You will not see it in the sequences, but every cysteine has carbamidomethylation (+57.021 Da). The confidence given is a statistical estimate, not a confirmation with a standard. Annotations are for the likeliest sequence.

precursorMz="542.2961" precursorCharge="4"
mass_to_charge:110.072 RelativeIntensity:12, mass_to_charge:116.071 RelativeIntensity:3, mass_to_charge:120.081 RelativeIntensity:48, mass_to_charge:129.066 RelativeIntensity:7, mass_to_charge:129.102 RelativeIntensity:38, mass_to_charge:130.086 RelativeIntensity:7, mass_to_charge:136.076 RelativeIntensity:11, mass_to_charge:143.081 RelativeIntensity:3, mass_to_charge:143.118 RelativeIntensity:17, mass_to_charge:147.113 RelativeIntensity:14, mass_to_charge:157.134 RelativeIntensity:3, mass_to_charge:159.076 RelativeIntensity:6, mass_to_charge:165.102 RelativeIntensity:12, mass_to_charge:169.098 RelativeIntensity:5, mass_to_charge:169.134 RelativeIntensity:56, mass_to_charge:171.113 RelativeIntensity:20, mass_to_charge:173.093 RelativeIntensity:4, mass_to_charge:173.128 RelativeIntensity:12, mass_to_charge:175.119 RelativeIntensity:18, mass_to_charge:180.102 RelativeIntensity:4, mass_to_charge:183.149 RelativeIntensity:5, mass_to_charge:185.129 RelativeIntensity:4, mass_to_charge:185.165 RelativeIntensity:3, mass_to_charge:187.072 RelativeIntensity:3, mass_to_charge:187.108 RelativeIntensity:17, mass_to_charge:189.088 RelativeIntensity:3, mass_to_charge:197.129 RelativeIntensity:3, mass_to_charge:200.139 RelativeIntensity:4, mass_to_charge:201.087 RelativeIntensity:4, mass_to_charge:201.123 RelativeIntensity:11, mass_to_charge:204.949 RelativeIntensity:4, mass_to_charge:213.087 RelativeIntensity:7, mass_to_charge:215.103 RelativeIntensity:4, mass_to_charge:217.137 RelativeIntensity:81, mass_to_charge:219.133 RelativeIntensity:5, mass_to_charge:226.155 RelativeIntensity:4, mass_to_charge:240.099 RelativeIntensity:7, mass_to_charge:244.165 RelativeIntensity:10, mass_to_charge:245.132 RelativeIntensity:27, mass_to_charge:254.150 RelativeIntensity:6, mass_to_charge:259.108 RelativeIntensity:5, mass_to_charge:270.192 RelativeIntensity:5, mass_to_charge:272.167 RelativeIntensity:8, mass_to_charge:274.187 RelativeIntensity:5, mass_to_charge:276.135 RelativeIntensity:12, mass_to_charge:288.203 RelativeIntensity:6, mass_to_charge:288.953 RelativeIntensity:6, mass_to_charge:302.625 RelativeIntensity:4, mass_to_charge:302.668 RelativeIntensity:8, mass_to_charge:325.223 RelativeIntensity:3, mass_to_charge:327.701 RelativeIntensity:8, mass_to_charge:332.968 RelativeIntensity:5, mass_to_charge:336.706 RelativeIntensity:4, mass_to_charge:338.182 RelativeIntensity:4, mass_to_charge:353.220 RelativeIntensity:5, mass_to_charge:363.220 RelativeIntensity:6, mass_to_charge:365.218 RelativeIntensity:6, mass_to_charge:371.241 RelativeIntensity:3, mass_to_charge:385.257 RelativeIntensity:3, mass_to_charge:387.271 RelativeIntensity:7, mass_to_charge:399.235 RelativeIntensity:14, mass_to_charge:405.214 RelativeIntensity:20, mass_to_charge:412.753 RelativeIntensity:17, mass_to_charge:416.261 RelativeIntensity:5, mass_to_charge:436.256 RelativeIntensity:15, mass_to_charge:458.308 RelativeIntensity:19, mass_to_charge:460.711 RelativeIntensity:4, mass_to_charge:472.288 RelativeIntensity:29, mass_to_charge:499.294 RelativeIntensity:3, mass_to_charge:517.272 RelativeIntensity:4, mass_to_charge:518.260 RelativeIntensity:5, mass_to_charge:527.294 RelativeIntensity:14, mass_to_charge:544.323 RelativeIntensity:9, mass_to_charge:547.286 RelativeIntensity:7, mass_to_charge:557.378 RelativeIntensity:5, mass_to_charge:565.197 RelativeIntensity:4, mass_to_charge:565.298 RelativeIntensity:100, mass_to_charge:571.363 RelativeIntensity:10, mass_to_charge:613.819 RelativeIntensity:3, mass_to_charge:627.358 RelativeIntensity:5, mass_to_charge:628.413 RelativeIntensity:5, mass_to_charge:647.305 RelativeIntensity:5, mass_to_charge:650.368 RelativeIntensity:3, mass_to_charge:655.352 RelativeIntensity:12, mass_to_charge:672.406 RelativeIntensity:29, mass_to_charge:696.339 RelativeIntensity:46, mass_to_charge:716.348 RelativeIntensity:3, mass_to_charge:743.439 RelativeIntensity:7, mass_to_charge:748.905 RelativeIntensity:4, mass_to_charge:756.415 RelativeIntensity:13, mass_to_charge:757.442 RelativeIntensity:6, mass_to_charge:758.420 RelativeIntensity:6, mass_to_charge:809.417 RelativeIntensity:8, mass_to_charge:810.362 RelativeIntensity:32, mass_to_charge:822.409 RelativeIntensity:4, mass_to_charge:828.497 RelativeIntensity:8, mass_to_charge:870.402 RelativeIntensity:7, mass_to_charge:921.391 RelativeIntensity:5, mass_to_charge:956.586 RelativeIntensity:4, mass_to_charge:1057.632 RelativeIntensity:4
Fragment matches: y_1 = 175.119, b_2 = 270.192, y_2 = 288.203, y_10+++ = 353.220, a_3 = 371.241, y_3 = 387.271, b_3 = 399.235, y_4 = 458.308, b_4 = 527.294, y_5 = 557.378, a_5 = 627.358, y_6 = 628.413, y_12++ = 650.368, b_5 = 655.352, y_14++ = 756.415, y_8 = 828.497, y_9 = 956.586, y_10 = 1057.632
Matches:
#1 RIEQQPDNQTKAEAVAVLR - 90%
Mods: none | Calculated monoisotopic mass: 2165.1553 Da | Precursor mass error: +0.0 ppm | Intensity explained: 13% | Backbone bonds with an ion: 14 of 18 | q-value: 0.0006 | From protein: Amine oxidase domain-containing protein (BRADI_3g20677v3, A0A0Q3I6A4) | Residues: 370-388 | Species: Brachypodium distachyon | Observed mass: 2165.155 Da

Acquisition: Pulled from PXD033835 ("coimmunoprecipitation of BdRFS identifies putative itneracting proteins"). Sample: Brachypodium distachyon. Recorded for this sample: material: leaf; health: healthy; extract: co-immunoprecipitation eluate, in-gel trypsin digest. The proteins were cleaved with trypsin. Mass spectrometer: Q Exactive HF. Fragmentation method: HCD.